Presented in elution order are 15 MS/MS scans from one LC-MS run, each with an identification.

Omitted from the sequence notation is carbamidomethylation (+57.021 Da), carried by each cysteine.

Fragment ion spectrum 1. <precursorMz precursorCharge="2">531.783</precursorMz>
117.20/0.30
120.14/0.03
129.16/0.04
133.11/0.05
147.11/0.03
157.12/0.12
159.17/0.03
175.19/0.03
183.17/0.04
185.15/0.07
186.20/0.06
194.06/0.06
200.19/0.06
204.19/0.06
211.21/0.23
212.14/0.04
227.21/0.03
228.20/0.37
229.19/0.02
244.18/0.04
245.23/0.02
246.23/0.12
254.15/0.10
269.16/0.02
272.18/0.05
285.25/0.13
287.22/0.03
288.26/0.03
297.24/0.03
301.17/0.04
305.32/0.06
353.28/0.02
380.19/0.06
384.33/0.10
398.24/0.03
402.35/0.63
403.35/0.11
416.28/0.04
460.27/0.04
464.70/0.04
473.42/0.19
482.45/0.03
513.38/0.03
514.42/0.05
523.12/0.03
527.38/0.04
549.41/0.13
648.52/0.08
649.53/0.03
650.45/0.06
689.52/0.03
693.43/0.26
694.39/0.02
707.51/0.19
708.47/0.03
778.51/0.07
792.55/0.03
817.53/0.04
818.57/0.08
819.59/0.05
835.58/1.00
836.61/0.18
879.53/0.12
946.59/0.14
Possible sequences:
  VQGAGTFPTGK: 99%
Modified residues: none
Elemental formula: C47H75N13O15
Intensity explained: 65%
Bond coverage: 8 of 10
Assigned peaks: [(204.19, "y2 +GK"), (305.32, "y3 +T"), (402.35, "y4 +P"), (549.41, "y5 +F"), (650.45, "y6 +T"), (707.51, "y7 +G"), (778.51, "y8 +A"), (835.58, "y9 +G"), (228.20, "b2 +VQ"), (285.25, "b3 +G"), (514.42, "b6 +AGT"), (129.16, "y1-H2O"), (287.22, "y3-H2O"), (384.33, "y4-H2O"), (689.52, "y7-H2O"), (817.53, "y9-H2O"), (818.57, "y9-NH3"), (946.59, "y10-NH3"), (473.42, "y10-H2O++"), (211.21, "b2-NH3"), (200.19, "a2"), (120.14, "immonium F"), (403.35, "y4 isotope"), (708.47, "y7 isotope"), (819.59, "y9-NH3 isotope"), (836.61, "y9 isotope")]

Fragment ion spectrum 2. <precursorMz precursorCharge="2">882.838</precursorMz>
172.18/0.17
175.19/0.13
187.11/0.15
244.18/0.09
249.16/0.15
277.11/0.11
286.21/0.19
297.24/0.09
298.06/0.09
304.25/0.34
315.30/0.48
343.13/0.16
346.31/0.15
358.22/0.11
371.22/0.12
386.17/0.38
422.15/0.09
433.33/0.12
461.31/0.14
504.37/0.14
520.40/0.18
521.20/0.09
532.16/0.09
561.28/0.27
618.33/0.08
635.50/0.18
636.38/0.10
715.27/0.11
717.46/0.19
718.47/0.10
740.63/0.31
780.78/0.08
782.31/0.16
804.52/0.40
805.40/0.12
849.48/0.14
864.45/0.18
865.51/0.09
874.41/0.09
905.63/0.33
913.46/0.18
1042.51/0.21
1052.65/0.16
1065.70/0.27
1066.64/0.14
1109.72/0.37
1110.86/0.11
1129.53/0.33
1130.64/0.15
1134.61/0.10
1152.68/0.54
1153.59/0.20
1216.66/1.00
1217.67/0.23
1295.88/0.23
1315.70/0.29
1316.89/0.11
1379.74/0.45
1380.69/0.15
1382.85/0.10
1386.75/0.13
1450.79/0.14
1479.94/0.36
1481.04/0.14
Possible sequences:
  ADQAYSSEMM[Oxidation]DTDER: 90%
  ADQAYSSEM[Oxidation]MDTDER: 5%
Too few site-determining ions to place the modification firmly.
Modified residues: oxidation on M10
Elemental formula: C68H105N19O32S2
Intensity explained: 41%
Bond coverage: 12 of 14
Assigned peaks (best match): [(175.19, "y1 +R"), (304.25, "y2 +E"), (520.40, "y4 +TD"), (635.50, "y5 +D"), (782.31, "y6 +M[Oxidation]"), (913.46, "y7 +M"), (1042.51, "y8 +E"), (1129.53, "y9 +S"), (1216.66, "y10 +S"), (1379.74, "y11 +Y"), (1450.79, "y12 +A"), (187.11, "b2 +AD"), (315.30, "b3 +Q"), (386.17, "b4 +A"), (636.38, "b6 +YS"), (286.21, "y2-H2O"), (297.24, "b3-H2O"), (358.22, "a4"), (618.33, "y5-NH3 or b6-H2O"), (1217.67, "y10 isotope"), (1380.69, "y11 isotope")]

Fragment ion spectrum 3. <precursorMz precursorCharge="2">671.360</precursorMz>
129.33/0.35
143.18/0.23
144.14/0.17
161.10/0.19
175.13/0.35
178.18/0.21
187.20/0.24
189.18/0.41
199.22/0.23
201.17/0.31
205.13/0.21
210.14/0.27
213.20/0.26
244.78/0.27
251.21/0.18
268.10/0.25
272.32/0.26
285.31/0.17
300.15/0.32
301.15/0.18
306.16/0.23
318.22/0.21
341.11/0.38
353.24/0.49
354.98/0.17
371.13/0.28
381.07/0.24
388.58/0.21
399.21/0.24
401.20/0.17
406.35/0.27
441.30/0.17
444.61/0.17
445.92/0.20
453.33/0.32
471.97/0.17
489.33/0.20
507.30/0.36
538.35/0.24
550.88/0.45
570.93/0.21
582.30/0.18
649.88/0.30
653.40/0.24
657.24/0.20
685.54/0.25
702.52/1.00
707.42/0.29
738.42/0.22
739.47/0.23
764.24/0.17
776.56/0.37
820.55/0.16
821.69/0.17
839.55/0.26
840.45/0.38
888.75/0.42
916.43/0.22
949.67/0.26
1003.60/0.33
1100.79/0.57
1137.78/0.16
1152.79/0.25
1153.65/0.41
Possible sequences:
  AGLPDSVGGVTVNR: 99%
Modified residues: none
Elemental formula: C56H96N18O20
Intensity explained: 25%
Bond coverage: 8 of 13
Assigned peaks: [(175.13, "y1 +R"), (388.58, "y3 +VN"), (489.33, "y4 +T"), (702.52, "y7 +GGV"), (888.75, "y9 +SV"), (1003.60, "y10 +D"), (1100.79, "y11 +P"), (550.88, "y11++"), (129.33, "b2 +AG"), (272.32, "y2-NH3"), (685.54, "y7-NH3")]

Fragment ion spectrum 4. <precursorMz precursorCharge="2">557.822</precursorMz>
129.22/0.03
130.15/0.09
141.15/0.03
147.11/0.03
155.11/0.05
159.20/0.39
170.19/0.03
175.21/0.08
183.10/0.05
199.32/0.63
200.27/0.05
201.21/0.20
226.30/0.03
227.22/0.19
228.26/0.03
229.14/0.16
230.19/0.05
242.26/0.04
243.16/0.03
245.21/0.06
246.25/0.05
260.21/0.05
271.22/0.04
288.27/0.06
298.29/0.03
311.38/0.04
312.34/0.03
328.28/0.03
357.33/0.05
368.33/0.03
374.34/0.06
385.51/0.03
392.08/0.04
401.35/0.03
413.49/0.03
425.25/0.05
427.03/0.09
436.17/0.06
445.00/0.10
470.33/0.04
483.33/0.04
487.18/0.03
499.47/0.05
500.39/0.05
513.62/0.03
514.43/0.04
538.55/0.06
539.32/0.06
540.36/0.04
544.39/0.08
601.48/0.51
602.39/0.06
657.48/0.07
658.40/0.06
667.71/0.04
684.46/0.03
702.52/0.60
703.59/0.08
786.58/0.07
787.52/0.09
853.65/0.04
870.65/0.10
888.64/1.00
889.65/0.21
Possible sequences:
  IIWTGGIQAR: 99%
Modified residues: none
Elemental formula: C51H83N15O13
Intensity explained: 65%
Bond coverage: 7 of 9
Assigned peaks: [(175.21, "y1 +R"), (246.25, "y2 +A"), (374.34, "y3 +Q"), (544.39, "y5 +GI"), (601.48, "y6 +G"), (702.52, "y7 +T"), (888.64, "y8 +W"), (445.00, "y8++"), (227.22, "b2 +II"), (413.49, "b3 +W"), (514.43, "b4 +T"), (357.33, "y3-NH3"), (684.46, "y7-H2O"), (870.65, "y8-H2O"), (199.32, "a2"), (159.20, "immonium W"), (602.39, "y6 isotope"), (703.59, "y7 isotope"), (889.65, "y8 isotope")]

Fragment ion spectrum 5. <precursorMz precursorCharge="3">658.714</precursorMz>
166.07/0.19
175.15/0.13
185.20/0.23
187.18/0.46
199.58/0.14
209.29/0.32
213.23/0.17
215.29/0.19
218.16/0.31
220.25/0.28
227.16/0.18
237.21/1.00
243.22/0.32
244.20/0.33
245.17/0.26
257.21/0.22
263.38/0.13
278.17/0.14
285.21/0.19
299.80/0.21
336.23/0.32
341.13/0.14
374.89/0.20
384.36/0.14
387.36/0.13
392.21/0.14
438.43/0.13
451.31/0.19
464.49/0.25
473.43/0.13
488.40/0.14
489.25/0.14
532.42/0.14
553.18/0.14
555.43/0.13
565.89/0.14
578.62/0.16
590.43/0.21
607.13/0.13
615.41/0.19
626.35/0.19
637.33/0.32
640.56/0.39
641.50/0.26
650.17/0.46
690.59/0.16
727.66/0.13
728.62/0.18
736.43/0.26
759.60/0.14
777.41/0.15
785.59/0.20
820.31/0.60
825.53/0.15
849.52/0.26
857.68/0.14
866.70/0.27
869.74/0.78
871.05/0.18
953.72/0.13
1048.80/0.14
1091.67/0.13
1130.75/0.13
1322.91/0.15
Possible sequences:
  VHVALSYRPPAGPLGAAVAK: 90%
Modified residues: none
Elemental formula: C91H148N26O23
Intensity explained: 24%
Bond coverage: 4 of 19
Assigned peaks: [(218.16, "y2 +AK"), (1048.80, "y12"), (820.31, "y17++"), (869.74, "y18++ +V"), (237.21, "b2 +VH"), (336.23, "b3 +V"), (209.29, "a2")]

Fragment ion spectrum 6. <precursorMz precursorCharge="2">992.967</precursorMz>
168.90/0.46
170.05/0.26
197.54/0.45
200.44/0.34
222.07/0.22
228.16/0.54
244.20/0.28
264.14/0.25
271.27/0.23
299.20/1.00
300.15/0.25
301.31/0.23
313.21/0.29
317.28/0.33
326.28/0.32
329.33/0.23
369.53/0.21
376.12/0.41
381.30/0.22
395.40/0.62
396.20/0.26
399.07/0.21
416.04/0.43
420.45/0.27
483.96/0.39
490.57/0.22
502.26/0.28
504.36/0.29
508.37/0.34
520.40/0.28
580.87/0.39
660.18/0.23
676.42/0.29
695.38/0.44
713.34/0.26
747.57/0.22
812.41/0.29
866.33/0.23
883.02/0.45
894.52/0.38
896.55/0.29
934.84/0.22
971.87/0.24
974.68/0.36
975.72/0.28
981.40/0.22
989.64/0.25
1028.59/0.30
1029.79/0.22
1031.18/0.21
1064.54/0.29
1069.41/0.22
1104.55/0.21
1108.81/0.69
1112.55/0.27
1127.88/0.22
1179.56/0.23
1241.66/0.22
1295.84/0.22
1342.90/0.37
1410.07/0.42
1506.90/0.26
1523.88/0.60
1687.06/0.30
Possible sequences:
  NLAYNDDANGQDSVITFK: 90%
Modified residues: none
Elemental formula: C85H129N23O32
Intensity explained: 30%
Bond coverage: 8 of 17
Assigned peaks: [(395.40, "y3 +TFK"), (508.37, "y4 +I"), (1108.81, "y10"), (1179.56, "y11 +A"), (1410.07, "y13 +DD"), (1523.88, "y14 +N"), (1687.06, "y15 +Y"), (228.16, "b2 +NL"), (299.20, "b3 +A"), (490.57, "y4-H2O"), (676.42, "y6-H2O"), (1506.90, "y14-NH3"), (200.44, "a2"), (271.27, "a3")]

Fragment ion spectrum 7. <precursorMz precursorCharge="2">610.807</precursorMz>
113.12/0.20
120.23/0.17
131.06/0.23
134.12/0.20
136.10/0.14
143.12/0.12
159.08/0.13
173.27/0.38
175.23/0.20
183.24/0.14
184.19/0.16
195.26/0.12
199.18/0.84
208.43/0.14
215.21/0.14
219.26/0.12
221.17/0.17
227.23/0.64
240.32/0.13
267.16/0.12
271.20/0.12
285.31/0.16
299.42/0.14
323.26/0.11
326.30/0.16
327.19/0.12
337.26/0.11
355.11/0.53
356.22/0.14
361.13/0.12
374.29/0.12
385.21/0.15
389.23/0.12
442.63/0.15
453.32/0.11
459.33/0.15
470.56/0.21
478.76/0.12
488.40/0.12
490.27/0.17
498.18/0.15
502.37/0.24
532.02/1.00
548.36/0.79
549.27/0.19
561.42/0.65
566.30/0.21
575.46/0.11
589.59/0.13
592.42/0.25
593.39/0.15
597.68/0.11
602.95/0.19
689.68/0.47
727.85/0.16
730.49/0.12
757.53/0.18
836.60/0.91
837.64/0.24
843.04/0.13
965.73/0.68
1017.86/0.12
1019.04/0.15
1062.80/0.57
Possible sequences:
  ASPEFQSWLR: 99%
Modified residues: none
Elemental formula: C56H81N15O16
Intensity explained: 34%
Bond coverage: 7 of 9
Assigned peaks: [(175.23, "y1 +R"), (561.42, "y4 +SWL"), (689.68, "y5 +Q"), (836.60, "y6 +F"), (965.73, "y7 +E"), (1062.80, "y8 +P"), (532.02, "y8++"), (575.46, "y9++ +S"), (385.21, "b4"), (730.49, "b7-NH3"), (120.23, "immonium F"), (837.64, "y6 isotope")]

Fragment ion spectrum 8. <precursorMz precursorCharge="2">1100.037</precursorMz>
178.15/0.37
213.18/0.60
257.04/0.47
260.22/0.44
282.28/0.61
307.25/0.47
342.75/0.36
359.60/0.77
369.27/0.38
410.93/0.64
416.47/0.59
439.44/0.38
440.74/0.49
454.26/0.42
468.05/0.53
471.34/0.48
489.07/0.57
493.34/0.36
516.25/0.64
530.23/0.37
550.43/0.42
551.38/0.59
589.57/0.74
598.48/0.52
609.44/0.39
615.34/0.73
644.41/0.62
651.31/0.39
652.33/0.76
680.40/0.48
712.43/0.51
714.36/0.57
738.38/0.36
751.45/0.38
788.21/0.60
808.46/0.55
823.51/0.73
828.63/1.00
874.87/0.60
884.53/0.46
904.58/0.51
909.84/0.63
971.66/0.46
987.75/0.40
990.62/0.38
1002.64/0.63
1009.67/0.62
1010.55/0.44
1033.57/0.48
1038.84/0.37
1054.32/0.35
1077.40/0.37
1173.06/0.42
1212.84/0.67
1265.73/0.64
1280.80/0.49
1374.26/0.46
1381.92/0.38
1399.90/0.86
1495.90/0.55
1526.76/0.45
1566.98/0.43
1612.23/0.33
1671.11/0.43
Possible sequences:
  LGSVTASGQADQLYFQATDAR: 90%
Modified residues: none
Elemental formula: C94H147N27O34
Intensity explained: 6%
Bond coverage: 3 of 20
Assigned peaks: [(808.46, "y7"), (1212.84, "y10 +QLY"), (1526.76, "y13 +QAD"), (971.66, "y8 or y18++")]

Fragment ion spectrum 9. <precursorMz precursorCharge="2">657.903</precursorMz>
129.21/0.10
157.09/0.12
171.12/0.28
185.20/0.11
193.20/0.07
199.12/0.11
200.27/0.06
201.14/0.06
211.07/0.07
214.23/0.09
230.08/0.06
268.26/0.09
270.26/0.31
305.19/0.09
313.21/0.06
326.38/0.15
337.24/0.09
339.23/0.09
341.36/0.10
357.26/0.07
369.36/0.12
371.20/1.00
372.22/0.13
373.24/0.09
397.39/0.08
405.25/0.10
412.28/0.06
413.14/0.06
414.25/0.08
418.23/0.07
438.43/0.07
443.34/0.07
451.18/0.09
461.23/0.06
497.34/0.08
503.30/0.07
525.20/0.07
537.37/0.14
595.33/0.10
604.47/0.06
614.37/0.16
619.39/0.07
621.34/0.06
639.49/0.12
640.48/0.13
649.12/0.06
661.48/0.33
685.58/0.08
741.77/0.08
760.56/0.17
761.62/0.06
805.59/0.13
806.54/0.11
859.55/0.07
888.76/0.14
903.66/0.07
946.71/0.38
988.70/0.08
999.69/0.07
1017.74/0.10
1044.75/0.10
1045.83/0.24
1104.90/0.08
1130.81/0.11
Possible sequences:
  VAVVSVVGSIVTGK: 99%
Modified residues: none
Elemental formula: C59H107N15O18
Intensity explained: 33%
Bond coverage: 8 of 13
Assigned peaks: [(305.19, "y3 +TGK"), (604.47, "y6 +SIV"), (661.48, "y7 +G"), (760.56, "y8 +V"), (859.55, "y9 +V"), (946.71, "y10 +S"), (1045.83, "y11 +V"), (171.12, "b2 +VA"), (270.26, "b3 +V"), (369.36, "b4 +V"), (129.21, "y1-H2O"), (438.43, "b5-H2O"), (537.37, "b6-H2O"), (341.36, "a4"), (649.12, "p-H2O++"), (761.62, "y8 isotope")]

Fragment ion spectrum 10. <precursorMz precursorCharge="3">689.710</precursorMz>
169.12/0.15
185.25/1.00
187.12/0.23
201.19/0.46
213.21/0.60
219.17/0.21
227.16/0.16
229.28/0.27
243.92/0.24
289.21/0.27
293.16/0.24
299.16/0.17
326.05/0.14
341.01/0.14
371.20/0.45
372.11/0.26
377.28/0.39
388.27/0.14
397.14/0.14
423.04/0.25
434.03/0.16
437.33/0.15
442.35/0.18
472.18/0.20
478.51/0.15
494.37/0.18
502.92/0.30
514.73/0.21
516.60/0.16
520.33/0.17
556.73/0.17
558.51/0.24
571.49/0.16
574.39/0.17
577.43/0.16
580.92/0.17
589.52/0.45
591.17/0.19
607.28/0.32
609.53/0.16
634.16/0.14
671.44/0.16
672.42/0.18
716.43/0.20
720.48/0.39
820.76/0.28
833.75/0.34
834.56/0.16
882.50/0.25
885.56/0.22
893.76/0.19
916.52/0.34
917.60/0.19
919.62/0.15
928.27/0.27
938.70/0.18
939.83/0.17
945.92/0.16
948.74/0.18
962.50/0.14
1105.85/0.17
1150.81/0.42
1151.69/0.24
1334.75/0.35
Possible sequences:
  LVTLAHVAGNEELMVLTEK: 90%
Modified residues: none
Elemental formula: C91H155N23O29S
Intensity explained: 23%
Bond coverage: 5 of 18
Assigned peaks: [(377.28, "y3 +TEK"), (589.52, "y5 +VL"), (720.48, "y6 +M"), (962.50, "y8 +EL"), (928.27, "y17++"), (213.21, "b2 +LV"), (423.04, "b9-H2O++"), (185.25, "a2")]

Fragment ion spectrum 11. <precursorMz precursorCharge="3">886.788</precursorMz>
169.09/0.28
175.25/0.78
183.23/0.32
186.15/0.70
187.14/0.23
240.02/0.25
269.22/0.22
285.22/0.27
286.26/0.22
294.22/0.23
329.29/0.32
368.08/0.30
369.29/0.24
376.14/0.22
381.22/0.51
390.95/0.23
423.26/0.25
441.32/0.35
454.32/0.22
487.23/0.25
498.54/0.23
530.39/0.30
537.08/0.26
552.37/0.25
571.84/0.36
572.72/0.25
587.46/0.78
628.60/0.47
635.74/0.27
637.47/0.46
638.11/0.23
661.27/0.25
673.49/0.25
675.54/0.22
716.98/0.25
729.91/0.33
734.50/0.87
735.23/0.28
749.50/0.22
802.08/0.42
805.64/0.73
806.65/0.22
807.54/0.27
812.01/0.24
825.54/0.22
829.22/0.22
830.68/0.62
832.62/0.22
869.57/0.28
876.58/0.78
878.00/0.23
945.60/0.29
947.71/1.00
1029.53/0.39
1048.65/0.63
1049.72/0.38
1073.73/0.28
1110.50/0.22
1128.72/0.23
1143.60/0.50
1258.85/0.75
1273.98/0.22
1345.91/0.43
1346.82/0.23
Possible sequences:
  GQVSPTADQTTGAVSPLTAAAFGQNLR: 99%
Modified residues: none
Elemental formula: C113H184N34O40
Intensity explained: 47%
Bond coverage: 13 of 26
Assigned peaks: [(175.25, "y1 +R"), (530.39, "y4 +QNL"), (587.46, "y5 +G"), (294.22, "y5++"), (734.50, "y6 +F"), (368.08, "y6++"), (805.64, "y7 +A"), (876.58, "y8 +A"), (947.71, "y9 +A"), (1048.65, "y10 +T"), (1258.85, "y12 +PL"), (1345.91, "y13 +S"), (673.49, "y13++"), (186.15, "b2 +GQ"), (285.22, "b3 +V"), (1143.60, "b12"), (169.09, "b2-NH3"), (552.37, "b6-H2O"), (749.50, "b16++ or y15-H2O++"), (806.65, "y7 isotope"), (1049.72, "y10 isotope"), (1346.82, "y13 isotope")]

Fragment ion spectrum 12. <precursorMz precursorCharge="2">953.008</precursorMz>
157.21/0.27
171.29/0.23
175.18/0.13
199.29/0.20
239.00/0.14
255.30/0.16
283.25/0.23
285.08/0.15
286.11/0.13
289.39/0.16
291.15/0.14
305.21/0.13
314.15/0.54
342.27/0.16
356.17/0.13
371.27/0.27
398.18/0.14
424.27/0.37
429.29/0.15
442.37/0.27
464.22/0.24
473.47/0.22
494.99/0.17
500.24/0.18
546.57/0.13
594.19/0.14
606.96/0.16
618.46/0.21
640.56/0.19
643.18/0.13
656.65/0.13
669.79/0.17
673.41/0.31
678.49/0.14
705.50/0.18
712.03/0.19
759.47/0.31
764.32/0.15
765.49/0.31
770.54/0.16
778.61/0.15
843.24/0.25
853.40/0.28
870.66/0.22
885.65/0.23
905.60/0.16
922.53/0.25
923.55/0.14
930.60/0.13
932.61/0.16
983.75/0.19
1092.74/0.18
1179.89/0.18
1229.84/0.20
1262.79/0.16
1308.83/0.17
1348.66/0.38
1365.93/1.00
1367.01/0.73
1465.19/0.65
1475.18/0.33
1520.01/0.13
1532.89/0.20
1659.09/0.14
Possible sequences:
  VAGNVVGESGLGTLEYAIR: 99%
Modified residues: none
Elemental formula: C83H137N23O28
Intensity explained: 29%
Bond coverage: 10 of 18
Assigned peaks: [(175.18, "y1 +R"), (1092.74, "y10"), (1179.89, "y11 +S"), (1308.83, "y12 +E"), (1365.93, "y13 +G"), (1465.19, "y14 +V"), (171.29, "b2 +VA"), (342.27, "b4 +GN"), (870.66, "b10"), (983.75, "b11 +L"), (157.21, "y1-H2O"), (905.60, "y8-NH3"), (1367.01, "y13 isotope")]

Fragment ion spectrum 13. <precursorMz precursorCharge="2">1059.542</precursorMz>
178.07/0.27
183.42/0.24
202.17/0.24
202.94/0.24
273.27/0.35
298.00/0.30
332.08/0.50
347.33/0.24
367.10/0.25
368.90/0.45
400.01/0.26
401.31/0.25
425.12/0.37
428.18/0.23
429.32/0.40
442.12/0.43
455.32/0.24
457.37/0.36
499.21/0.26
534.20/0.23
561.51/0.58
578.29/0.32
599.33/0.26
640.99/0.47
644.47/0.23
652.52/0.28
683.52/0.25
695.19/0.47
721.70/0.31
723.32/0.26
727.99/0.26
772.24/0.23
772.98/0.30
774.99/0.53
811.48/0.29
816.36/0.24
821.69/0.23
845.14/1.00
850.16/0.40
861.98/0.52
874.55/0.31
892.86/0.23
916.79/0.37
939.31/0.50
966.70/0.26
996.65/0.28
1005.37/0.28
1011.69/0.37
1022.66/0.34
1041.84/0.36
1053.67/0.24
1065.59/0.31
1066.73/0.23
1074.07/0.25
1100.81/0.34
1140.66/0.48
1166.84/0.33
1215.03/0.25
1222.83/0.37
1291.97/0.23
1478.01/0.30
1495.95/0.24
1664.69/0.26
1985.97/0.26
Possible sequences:
  IQPGMGGTPDVIETAYLVEK: 90%
Modified residues: none
Elemental formula: C94H152N22O31S
Intensity explained: 13%
Bond coverage: 4 of 19
Assigned peaks: [(1065.59, "y9"), (1478.01, "y13"), (861.98, "y16++ +MGG"), (939.31, "y18++ +PG"), (1053.67, "b11"), (499.21, "a5"), (811.48, "a9"), (1066.73, "y9 isotope")]

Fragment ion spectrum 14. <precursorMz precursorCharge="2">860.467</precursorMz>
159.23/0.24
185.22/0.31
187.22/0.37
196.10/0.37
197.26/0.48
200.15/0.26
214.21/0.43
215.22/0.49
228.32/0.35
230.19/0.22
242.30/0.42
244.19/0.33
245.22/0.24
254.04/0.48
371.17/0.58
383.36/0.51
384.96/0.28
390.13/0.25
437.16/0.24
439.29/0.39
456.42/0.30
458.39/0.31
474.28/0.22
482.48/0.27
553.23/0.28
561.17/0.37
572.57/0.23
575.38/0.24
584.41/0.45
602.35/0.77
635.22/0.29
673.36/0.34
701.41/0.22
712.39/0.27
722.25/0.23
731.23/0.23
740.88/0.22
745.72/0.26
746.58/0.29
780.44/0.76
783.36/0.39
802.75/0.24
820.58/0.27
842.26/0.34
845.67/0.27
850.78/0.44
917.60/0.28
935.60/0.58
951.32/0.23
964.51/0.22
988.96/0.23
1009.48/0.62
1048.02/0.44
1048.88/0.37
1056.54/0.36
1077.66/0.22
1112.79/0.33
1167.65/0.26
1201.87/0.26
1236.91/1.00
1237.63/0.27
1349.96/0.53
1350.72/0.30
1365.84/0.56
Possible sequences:
  LTGVLSTLDFAPTAASR: 99%
Modified residues: none
Elemental formula: C76H126N20O25
Intensity explained: 28%
Bond coverage: 8 of 16
Assigned peaks: [(602.35, "y6"), (673.36, "y7 +A"), (820.58, "y8 +F"), (935.60, "y9 +D"), (575.38, "y11++ +TL"), (1236.91, "y12 +S"), (1349.96, "y13 +L"), (215.22, "b2 +LT"), (371.17, "b4 +GV"), (917.60, "y9-H2O"), (197.26, "b2-H2O"), (187.22, "a2"), (244.19, "a3")]

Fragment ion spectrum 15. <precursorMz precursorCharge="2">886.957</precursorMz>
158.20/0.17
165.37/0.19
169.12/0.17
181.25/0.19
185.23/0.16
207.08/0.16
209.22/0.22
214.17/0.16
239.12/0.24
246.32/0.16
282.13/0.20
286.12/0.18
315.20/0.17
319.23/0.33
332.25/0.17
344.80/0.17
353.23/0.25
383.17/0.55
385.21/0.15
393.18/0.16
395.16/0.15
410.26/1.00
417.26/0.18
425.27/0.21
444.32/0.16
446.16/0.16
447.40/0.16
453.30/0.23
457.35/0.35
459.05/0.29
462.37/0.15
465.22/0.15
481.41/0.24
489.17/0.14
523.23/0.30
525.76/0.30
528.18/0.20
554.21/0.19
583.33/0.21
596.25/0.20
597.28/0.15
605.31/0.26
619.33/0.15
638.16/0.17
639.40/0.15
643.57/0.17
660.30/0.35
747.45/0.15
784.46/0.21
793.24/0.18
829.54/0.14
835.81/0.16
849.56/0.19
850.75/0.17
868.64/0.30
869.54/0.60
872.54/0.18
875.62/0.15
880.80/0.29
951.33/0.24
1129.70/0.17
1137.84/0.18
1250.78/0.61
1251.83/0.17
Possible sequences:
  [Gln->pyro-Glu]-QAVAGILDAQTFEDALK: 90%
Modified residues: cyclisation to pyroglutamate on the N-terminus
Elemental formula: C79H125N19O27
Intensity explained: 22%
Bond coverage: 6 of 16
Assigned peaks: [(446.16, "y4"), (951.33, "y8"), (1250.78, "y11 +LDA"), (282.13, "b3 +[Gln->pyro-Glu]-QAV"), (353.23, "b4 +A"), (410.26, "b5 +G"), (523.23, "b6 +I"), (393.18, "b5-NH3"), (619.33, "b7-NH3"), (1251.83, "y11 isotope")]

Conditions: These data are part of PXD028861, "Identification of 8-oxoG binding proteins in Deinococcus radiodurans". The sample material stems from Deinococcus radiodurans R1 = ATCC 13939 = DSM 20539. The sample: strain: R1 (ATCC 13939); material: whole-cell lysate; genotype: wild type; treatment: 8-oxoG-modified RNA bait; medium: TGY; time: harvested at OD600 0.8; extract: RNA affinity pull-down eluate. Digestion of the proteins employed trypsin. Fragmentation method: HCD. Fragment masses are of low resolution, good to about 0.5 m/z.